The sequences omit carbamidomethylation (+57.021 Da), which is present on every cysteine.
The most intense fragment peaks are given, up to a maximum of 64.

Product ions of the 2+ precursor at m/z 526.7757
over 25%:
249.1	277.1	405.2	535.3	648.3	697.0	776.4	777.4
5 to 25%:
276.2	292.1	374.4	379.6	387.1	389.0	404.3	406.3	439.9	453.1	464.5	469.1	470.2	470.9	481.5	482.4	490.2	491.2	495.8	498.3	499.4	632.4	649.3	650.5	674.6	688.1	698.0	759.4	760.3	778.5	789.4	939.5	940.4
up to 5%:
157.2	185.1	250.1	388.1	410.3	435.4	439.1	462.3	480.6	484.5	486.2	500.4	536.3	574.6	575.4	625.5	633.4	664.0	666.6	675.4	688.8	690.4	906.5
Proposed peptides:
- IYQLMQEK (confident, 99%)
Calculated monoisotopic mass: 1051.5372 Da
Intensity explained: 48%
Cleavages seen: 7 of 7
Protein: Prohibitin (TCDM_03905, V5DJ73)
Location: 147-154
Neutral mass: 1051.537 Da
Residues the ladder does not order: none
Matched peaks:
y2 276.2
y3 404.3
y4 535.3
y5 648.3
y6 776.4
y7 939.5
y7(2+) 470.2
b2 277.1
b3 405.2
b7 906.5
y6-H2O(2+) 379.6
b5-NH3 632.4
a2 249.1
b6-H2O or y6-NH3 759.4
b3 M+1 406.3
y4 M+1 536.3
b5-NH3 M+1 633.4
y7 M+1 940.4

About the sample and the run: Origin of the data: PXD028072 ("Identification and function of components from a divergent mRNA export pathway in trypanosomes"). The sample comes from Trypanosoma cruzi Dm28c. Experimental condition: strain: Dm28c; genotype: wild type. Protein cleavage by trypsin. MS instrument: LTQ Orbitrap XL ETD. Fragment m/z values are accurate only to about 0.5.